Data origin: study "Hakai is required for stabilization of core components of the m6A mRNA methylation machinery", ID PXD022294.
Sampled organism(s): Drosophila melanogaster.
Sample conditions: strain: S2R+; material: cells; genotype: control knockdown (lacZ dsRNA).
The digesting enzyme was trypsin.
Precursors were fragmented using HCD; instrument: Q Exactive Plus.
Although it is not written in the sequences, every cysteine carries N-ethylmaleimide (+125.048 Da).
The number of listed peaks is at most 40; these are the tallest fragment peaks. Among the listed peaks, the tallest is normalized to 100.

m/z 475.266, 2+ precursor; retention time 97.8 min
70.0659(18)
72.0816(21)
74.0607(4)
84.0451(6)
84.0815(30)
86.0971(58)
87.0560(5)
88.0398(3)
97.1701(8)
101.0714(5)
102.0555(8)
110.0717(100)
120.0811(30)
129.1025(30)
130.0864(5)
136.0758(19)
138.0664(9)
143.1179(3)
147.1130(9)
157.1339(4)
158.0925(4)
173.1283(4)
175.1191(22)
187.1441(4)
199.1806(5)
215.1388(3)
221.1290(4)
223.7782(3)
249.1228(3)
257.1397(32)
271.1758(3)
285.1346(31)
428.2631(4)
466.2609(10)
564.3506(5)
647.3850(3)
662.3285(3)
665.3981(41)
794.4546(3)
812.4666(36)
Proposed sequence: HFTYLLR - firm
Theoretical neutral mass: 948.5181 Da; Share of listed intensity explained: 69%; Bonds covered: 5 of 6; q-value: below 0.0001; Taxon: Drosophila melanogaster; Stretches of unproven order: Y4-L5
Fragment annotation: y1 at 175.1191 | y4 at 564.3506 | y5 at 665.3981 | y6 at 812.4666 | b2 at 285.1346 | b5 at 662.3285 | y1-NH3 at 158.0925 | y2-NH3 at 271.1758 | y5-H2O at 647.3850 | y6-H2O at 794.4546 | a2 at 257.1397 | parent-H2O++ at 466.2609 | internal-FT-CO at 221.1290 | internal-FT at 249.1228 | T immonium at 74.0607 | L/I immonium at 86.0971 | H immonium at 110.0717 | F immonium at 120.0811 | Y immonium at 136.0758